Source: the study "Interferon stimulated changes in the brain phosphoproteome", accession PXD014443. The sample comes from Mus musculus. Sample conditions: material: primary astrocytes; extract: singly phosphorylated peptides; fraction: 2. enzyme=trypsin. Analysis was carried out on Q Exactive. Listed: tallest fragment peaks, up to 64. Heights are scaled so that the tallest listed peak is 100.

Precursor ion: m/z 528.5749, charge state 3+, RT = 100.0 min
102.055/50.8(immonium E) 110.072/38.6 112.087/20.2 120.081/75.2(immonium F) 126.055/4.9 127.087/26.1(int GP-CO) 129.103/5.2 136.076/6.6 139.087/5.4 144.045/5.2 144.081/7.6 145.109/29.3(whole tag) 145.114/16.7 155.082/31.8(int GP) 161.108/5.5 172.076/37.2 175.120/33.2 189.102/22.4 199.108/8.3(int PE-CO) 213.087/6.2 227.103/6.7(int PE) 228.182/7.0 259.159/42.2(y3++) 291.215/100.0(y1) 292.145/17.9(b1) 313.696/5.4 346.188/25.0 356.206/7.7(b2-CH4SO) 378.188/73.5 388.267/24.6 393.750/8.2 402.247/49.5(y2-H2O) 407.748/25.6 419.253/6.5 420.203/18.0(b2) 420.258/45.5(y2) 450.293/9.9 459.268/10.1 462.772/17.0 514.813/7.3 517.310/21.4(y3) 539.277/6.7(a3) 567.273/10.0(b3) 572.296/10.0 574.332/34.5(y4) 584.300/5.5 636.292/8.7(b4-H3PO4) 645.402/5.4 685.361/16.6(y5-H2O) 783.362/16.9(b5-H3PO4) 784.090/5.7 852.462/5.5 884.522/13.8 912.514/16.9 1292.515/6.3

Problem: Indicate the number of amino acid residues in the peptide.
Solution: Residue count: 10.

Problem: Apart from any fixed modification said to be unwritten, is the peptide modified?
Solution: Yes: an iTRAQ 4-plex tag on the N-terminus, oxidation on M1, phosphorylation on S4 and an iTRAQ 4-plex tag on K10.

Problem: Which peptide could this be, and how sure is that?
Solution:
1. (+144.10)-M(+15.99)QFS(+79.97)FEGPEK(+144.10) [99%]